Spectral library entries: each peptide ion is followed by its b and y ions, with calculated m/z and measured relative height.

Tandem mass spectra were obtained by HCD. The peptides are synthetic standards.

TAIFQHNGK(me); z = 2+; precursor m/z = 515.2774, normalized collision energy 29
173.092 4099 b2 / 218.150 300 y2 /
286.176 2199 b3 / 332.193 1100 y3 /
372.693 2800 y6²⁺ / 429.235 4699 y7²⁺ /
464.754 1700 y8²⁺ / 469.252 3200 y4 /
597.310 3300 y5 / 744.379 9999 y6 /
857.463 4099 y7

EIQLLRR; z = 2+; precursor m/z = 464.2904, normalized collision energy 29
175.119 8998 y1 / 243.134 1200 b2 /
343.227 5000 y5²⁺ / 371.193 1300 b3 /
399.769 9999 y6²⁺ / 557.388 1100 y4 /
685.447 1500 y5 / 753.462 3501 b6

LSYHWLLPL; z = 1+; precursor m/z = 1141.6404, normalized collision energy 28
229.155 300 y2 / 501.246 2199 b4 /
687.325 5200 b5 / 778.461 400 y6 /
800.409 9301 b6 / 913.493 9999 b7 /
1010.546 500 b8

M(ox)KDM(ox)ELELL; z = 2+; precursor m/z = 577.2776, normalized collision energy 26
132.102 1500 y1 / 245.186 3501 y2 /
276.138 200 b2 / 334.125 100 b5²⁺ /
374.229 200 y3 / 390.667 900 b6²⁺ /
391.165 300 b3 / 455.188 3200 b7²⁺ /
511.730 1600 b8²⁺ / 538.200 300 b4 /
667.243 1200 b5 / 780.327 1899 b6 /
909.369 9999 b7 / 1022.453 2099 b8

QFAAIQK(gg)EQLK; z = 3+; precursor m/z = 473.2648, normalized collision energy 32
147.113 4799 y1 / 260.197 3200 y2 /
276.134 900 b2 / 347.171 1800 b3 /
380.222 600 y5²⁺ / 388.255 2199 y3 /
418.208 2700 b4 / 444.251 1300 y6²⁺ /
500.793 1899 y7²⁺ / 517.298 7201 y4 /
531.293 800 b5 / 571.830 600 y9²⁺ /
759.436 9999 y5 / 887.495 5800 y6 /
1000.579 1300 y7 / 1071.616 600 y8

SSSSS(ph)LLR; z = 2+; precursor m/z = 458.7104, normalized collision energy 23
175.071 6000 b2 / 175.119 1800 y1 /
288.203 1100 y2 / 328.162 200 y5²⁺ /
371.678 3200 y6²⁺ / 401.287 500 y3 /
415.194 1999 y7²⁺ / 568.285 1500 y4 /
655.317 2300 y5 / 742.349 9999 y6 /
829.382 800 y7

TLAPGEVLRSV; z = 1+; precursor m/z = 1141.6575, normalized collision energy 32
215.139 1290 b2 / 286.176 1290 b3 /
361.219 2258 y3 / 474.303 2903 y4 /
569.293 2580 b6 / 573.372 9999 y5 /
668.361 4194 b7 / 781.445 1129 b8 /
856.489 7416 y8 / 927.526 3064 y9 /
937.547 9032 b9 / 1024.579 3708 b10 /
1040.610 2097 y10

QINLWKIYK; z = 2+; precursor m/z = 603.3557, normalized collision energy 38
147.113 8481 y1 / 242.150 1393 b2 /
310.176 9999 y2 / 356.193 1518 b3 /
423.260 5063 y3 / 425.763 759 y6²⁺ /
469.277 1012 b4 / 551.355 4431 y4 /
737.434 4682 y5 / 850.519 1898 y6 /
964.561 2912 y7